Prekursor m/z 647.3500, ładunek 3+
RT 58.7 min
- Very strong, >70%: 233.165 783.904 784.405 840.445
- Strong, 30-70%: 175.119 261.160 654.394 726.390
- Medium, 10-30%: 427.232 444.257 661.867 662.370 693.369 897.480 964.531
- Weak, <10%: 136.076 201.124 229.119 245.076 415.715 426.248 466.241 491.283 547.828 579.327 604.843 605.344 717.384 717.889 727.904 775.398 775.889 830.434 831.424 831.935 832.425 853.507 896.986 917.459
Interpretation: FLIDENNLGNRPIPTAR
Estimated probability: 0.99
PTMs: none; Chemical formula: C85H138N26O26; Explained intensity: 91%; Cleavages seen: 11 of 16; Precursor neutral mass: 1939.028 Da
Peaks accounted for:
ion	m/z
y1	175.12
y4	444.26
y6	654.39
y9^2	491.28
y10^2	547.83
y11^2	604.84
y12^2	661.87
y13^2	726.39
y14^2	783.90
y15^2	840.45
y16^2	896.99
b2	261.16
y4-18	426.25
y4-17	427.23
y9-17	964.53
y13-18^2	717.38
y14-17^2	775.40
y15-17^2	831.94
a2	233.17
internal ID-28	201.12
internal ID	229.12
internal DE	245.08
y12^2 isotope	662.37
y14^2 isotope	784.41
y16^2 isotope	897.48

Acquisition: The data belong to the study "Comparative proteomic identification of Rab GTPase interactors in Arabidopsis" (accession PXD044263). The sample material stems from Arabidopsis thaliana. Sample conditions: strain: Col-0; material: roots; treatment: naphthyl acetic acid; dose: 5 µM; time: 3 days after treatment (17 days growth); medium: 0.3x Murashige and Skoog, 1% sucrose, liquid; extract: anti-GFP co-immunoprecipitation of crosslinked microsomes. Digestion protease: trypsin. Source instrument: Q Exactive.